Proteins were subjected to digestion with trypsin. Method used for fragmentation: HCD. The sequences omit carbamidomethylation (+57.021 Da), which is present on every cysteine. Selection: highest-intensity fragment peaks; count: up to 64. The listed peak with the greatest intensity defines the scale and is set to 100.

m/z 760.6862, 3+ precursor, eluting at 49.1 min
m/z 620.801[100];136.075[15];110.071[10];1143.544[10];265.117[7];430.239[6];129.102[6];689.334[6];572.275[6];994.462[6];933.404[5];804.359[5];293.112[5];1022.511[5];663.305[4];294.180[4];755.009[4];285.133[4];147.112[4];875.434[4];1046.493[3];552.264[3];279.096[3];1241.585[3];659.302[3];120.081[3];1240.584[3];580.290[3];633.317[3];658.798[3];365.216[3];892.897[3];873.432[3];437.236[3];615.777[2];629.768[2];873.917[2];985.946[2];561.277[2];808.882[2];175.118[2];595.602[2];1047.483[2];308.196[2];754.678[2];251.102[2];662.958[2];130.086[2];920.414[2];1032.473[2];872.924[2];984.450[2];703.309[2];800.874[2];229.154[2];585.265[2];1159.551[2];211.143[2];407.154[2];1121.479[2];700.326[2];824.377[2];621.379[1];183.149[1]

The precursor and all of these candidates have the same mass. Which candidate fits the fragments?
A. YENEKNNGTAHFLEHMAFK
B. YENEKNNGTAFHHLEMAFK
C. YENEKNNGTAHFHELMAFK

A (YENEKNNGTAHFLEHMAFK).

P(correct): 99%
Ion assignments: imm(Y) (136.075), imm(H) (110.071), a2 (265.117), y1-18 (129.102), y17(2+) (994.462), b2 (293.112), y8 (1022.511), y2 (294.180), p-17(3+) (755.009), y1 (147.112), y7 (875.434), imm(F) (120.081), y9(2+) (580.290), y5 (633.317), y3 (365.216), b15(2+) (892.897), y15(2+) iso1 (873.432), b11(2+) (629.768), y17-17(2+) (985.946), y14(2+) (808.882), p-18(3+) (754.678), y1-17 (130.086), y15(2+) (872.924), b12(2+) (703.309), y9 (1159.551), b3 (407.154), b10 (1121.479), b14(2+) (824.377)